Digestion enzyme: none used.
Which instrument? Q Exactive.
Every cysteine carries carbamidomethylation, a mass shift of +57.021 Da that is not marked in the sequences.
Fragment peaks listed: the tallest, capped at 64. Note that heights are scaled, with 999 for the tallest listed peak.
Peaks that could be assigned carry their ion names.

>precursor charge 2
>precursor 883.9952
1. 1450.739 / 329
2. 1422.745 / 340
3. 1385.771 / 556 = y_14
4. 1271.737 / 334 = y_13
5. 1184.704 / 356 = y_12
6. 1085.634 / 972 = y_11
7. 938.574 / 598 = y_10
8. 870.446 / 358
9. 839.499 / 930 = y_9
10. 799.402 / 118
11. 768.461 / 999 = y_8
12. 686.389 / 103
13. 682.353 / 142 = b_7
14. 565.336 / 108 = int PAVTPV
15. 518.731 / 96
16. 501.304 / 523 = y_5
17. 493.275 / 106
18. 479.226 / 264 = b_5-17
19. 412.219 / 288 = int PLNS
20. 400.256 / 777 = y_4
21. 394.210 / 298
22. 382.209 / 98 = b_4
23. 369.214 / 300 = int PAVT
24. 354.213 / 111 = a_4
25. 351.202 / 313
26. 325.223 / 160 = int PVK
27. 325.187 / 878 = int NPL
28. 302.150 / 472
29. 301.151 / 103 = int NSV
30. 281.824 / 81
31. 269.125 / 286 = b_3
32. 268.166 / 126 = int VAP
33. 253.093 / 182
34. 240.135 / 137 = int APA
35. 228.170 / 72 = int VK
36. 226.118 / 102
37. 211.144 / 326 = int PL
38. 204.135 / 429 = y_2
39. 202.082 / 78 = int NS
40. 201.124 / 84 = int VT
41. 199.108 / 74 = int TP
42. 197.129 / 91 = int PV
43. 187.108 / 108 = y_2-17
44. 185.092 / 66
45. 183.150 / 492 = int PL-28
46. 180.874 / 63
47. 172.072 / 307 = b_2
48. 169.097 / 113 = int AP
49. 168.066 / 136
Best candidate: GNPLNSVFVAPAVTPVKG (99%)
PTMs: none; Molecular formula: C81H131N21O23; Theoretical neutral mass: 1765.9727 Da; Precursor error: +1.8 ppm; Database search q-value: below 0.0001; From protein: Cyclic GMP-AMP phosphodiesterase SMPDL3A (Smpdl3a, P70158); Organism: Mus musculus; Measured neutral mass: 1765.976 Da